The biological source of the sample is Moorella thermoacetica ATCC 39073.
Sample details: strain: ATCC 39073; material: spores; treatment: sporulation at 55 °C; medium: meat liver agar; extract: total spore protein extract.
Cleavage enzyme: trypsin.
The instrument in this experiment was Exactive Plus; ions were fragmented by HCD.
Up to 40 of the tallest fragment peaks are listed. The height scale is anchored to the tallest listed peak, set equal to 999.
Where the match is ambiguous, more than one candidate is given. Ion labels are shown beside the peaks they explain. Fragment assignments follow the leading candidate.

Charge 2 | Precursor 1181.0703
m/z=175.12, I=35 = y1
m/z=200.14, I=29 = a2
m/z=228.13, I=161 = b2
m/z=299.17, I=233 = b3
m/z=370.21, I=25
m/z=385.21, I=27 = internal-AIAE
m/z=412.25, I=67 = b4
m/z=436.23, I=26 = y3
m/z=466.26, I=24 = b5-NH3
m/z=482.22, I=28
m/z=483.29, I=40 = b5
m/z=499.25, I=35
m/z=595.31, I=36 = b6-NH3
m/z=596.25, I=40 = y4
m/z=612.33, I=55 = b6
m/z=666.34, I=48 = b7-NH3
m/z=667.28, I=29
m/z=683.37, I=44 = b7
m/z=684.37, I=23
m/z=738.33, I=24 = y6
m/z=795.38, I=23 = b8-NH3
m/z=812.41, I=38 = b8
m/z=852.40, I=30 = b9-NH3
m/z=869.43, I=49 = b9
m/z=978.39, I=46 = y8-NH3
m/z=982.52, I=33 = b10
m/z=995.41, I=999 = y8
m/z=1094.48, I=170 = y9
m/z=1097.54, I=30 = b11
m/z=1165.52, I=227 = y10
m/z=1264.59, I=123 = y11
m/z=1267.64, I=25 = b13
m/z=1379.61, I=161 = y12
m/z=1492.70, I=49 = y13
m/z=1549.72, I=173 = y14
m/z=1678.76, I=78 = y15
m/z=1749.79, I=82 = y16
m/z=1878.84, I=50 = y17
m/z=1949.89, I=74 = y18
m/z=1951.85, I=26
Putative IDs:
- NLAIAEAEGLDVAVPC[Carbamidomethyl]AAC[Carbamidomethyl]FNR	high
Chemical formula: C100H161N29O33S2; Monoisotopic mass: 2360.1253 Da; Share of listed intensity explained: 95%; Precursor neutral mass: 2360.126 Da